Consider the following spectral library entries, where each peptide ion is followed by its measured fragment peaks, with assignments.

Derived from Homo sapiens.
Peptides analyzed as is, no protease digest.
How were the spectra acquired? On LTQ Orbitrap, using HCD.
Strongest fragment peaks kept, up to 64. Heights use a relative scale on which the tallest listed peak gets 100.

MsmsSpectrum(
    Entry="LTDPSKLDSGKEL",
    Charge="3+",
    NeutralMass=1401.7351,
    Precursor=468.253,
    peak_list=[(1073.579,7,"y10"),(976.526,8,"y9"),(889.493,5,"y8"),(813.443,10),(761.401,10,"y7"),(653.352,5),(648.317,8,"y6"),(645.331,9,"y12^2"),(630.307,5,"y6-H2O"),(594.806,9,"y11^2"),(578.734,7),(541.296,9,"int(PSKLD)"),(537.294,46,"y10^2"),(533.290,9,"y5"),(529.701,4),(529.255,5),(528.288,8,"y10-H2O^2"),(488.768,5,"y9^2"),(480.750,4),(471.746,18),(462.741,7),(457.752,5),(440.770,4),(426.797,77),(425.800,6),(422.803,11),(413.782,6),(408.820,4),(408.786,100),(407.791,6),(407.225,10),(381.799,21),(380.747,6),(377.804,8),(363.788,29),(362.792,5),(362.736,5),(361.738,6),(338.802,7),(336.801,60),(335.805,15),(332.806,7),(329.192,4),(320.790,5),(318.791,92),(317.794,11),(313.186,8,"int(PSK)"),(312.154,5,"b3-H2O"),(308.807,6),(243.133,18,"y2-H2O"),(217.081,7),(215.138,12,"b2"),(197.128,12,"b2-H2O"),(187.143,21,"a2"),(186.123,4),(185.091,10),(184.072,5),(169.133,5),(152.106,6),(142.122,12),(136.075,6),(129.102,29),(120.080,7),(110.071,4)]
)
P(correct): 99%